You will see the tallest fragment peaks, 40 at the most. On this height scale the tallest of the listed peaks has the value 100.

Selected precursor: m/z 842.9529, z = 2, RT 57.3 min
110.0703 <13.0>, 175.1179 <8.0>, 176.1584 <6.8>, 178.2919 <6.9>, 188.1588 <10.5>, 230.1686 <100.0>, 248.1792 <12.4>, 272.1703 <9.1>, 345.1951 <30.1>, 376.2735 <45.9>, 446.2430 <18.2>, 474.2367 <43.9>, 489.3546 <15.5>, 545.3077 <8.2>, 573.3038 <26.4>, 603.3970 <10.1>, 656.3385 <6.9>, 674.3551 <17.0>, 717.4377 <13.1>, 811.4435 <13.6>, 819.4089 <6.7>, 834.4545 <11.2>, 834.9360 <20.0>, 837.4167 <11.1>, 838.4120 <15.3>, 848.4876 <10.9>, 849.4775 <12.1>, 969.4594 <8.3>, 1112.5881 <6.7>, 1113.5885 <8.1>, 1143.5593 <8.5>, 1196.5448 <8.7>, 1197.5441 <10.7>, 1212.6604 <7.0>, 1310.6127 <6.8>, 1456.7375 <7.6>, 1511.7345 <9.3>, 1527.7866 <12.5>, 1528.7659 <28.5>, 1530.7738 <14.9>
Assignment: (+229.16)-DEVTYMNNLK(+229.16)
How sure: firm
Mods: a TMT 6/10/11-plex tag on the N-terminus and a TMT 6/10/11-plex tag on K10
Elemental formula: C68[13C]8H123N15[15N]2O23S
Monoisotopic mass: 1683.8908 Da
Mass error: +0.3 ppm
Share of listed intensity explained: 62%
Stretches of unproven order: none
Fragment matches:
| m/z | ion |
|---|---|
| 230.1686 | tag ion |
| 376.2735 | y1+ |
| 474.2367 | b2+ |
| 345.1951 | b1+ |
| 573.3038 | b3+ |
| 446.2430 | a2+ |
| 674.3551 | b4+ |
| 489.3546 | y2+ |
| 717.4377 | y4+ |
| 837.4167 | b5+ |
| 848.4876 | y5+ |
| 1197.5441 | b8+ isotope |
| 603.3970 | y3+ |
| 1196.5448 | b8+ |
| 545.3077 | a3+ |
| 1113.5885 | y7+ isotope |
| 656.3385 | b4-H2O+ |
| 1112.5881 | y7+ |
| 819.4089 | b5-H2O+ |

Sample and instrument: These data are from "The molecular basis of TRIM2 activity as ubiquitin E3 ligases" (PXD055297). The study's record names Homo sapiens and Mus musculus. Recorded for this sample: method: TMT isobaric labelling, high pH reversed-phase fractionation, nanoLC-MS/MS DDA; fraction: fraction 10. Proteins were subjected to digestion with trypsin. Peptides were fragmented with HCD.